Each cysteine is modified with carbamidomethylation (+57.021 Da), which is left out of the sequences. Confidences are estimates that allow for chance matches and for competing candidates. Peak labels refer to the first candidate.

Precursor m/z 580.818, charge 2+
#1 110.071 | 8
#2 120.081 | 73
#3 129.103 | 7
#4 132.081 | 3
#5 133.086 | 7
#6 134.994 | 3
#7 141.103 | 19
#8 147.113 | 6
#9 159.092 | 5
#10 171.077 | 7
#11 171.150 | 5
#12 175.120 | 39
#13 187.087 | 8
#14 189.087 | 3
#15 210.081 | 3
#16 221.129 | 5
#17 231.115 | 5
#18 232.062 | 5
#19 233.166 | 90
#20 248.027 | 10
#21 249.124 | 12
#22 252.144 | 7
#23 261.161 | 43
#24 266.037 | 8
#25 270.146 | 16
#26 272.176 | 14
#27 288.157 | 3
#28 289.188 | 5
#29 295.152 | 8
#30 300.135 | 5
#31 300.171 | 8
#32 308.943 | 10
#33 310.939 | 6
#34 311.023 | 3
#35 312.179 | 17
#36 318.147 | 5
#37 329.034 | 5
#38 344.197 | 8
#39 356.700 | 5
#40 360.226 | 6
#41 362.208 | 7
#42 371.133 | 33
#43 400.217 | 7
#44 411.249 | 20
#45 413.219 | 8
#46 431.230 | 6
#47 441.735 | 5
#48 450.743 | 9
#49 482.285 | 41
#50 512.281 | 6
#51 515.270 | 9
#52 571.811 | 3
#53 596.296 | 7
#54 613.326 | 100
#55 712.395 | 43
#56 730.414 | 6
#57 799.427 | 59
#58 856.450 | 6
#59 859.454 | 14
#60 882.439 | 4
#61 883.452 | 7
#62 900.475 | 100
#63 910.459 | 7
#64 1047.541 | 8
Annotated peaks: {"imm H": 110.071, "imm F": 120.081, "TS-H2O internal": 171.077, "y1": 175.120, "TS internal": 189.087, "FT-CO internal": 221.129, "VM internal": 231.115, "a2": 233.166, "FT internal": 249.124, "b2": 261.161, "TSV-H2O internal": 270.146, "TSV internal": 288.157, "y2-NH3": 295.152, "y2": 312.179, "SVM internal": 318.147, "b3-H2O": 344.197, "y6^2+": 356.700, "b3": 362.208, "y7^2+": 400.217, "y3": 411.249, "b4-H2O": 431.230, "y8-H2O^2+": 441.735, "y8^2+": 450.743, "y4": 482.285, "y9-H2O^2+": 515.270, "parent-H2O^2+": 571.811, "y5-NH3": 596.296, "y5": 613.326, "y6": 712.395, "y7": 799.427, "y8-NH3": 883.452, "y8": 900.475, "y9": 1047.541}
Proposed sequence: LFTSVMAVHR, probability 99%
Modified residues: none; Elemental formula: C52H85N15O13S; Theoretical neutral mass: 1159.6172 Da; Share of listed intensity explained: 76%; Backbone bonds with an ion: 9 of 9; Measured neutral mass: 1159.621 Da

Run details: The sample under study is from Homo sapiens. Proteins were proteolysed with trypsin. The fragments were produced by HCD.